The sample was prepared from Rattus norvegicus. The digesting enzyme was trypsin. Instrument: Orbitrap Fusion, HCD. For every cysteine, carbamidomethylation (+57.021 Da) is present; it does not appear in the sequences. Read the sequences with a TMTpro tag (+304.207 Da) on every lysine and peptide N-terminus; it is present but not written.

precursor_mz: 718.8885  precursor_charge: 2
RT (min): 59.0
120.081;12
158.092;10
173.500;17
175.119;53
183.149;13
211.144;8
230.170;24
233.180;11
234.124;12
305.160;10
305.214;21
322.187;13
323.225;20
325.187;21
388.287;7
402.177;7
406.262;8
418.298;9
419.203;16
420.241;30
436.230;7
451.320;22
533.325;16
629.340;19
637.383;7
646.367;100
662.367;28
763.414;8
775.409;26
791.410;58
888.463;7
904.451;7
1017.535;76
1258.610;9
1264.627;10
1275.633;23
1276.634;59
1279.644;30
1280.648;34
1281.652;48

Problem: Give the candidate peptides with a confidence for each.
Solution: {"DLEEPINFR": "high, 99%"}

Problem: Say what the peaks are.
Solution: Imm-F = 120.081; y1-17 = 158.092; y1 = 175.119; internal PI-28 = 183.149; internal PI = 211.144; y2-17 = 305.160; tag ion = 305.214; y2 = 322.187; internal PIN = 325.187; y3-17 = 419.203; b1 = 420.241; y3 = 436.230; b2 = 533.325; y5-17 = 629.340; y5 = 646.367; b3 = 662.367; a4 = 763.414; y6 = 775.409; b4 = 791.410; b5 = 888.463; y7 = 904.451; y8 = 1017.535